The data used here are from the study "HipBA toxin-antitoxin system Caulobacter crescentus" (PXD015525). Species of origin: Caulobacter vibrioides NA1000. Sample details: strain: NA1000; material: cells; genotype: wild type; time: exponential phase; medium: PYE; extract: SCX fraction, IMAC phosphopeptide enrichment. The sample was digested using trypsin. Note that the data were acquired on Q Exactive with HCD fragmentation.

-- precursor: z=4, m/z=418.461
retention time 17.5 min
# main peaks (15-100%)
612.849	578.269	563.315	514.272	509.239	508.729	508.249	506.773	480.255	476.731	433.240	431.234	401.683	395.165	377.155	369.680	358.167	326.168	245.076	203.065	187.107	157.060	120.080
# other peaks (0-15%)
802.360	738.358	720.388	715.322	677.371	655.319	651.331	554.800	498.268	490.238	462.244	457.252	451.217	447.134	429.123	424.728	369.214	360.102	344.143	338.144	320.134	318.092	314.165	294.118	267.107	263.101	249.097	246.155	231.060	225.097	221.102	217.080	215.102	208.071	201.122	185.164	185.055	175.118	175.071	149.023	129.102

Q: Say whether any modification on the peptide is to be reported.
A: No reportable modification.

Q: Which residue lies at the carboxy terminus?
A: R, arginine.

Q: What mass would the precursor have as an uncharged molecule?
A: By the relation M = (m/z − 1.00728) × 4, M is 1669.815 Da.

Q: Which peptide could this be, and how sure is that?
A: SDDEVIFQHTRAPR
Confidence in the match: high, 99%

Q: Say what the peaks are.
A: 120.080 imm. F, 175.071 a2+, 175.118 y1+, 185.055 b2-H2O+, 203.065 b2+, 318.092 b3+, 344.143 int. DEV, 360.102 int. DDE, 369.214 y6++, 424.728 y7-NH3++, 429.123 b4-H2O+, 433.240 y7++, 447.134 b4+, 506.773 y8++, 554.800 y9-NH3++, 563.315 y9++, 612.849 y10++, 677.371 y11++, 720.388 y6-NH3+
Probably co-isolated: EHAGLFDVSHM(+15.99)GQAR, charge 4, m/z 418.45; its peaks: 246.155 y2+, 267.107 b2+, 338.144 b3+, 395.165 b4+, 431.234 y4+, 508.249 b5+, 578.269 y5+, 655.319 b6+, 802.360 y7+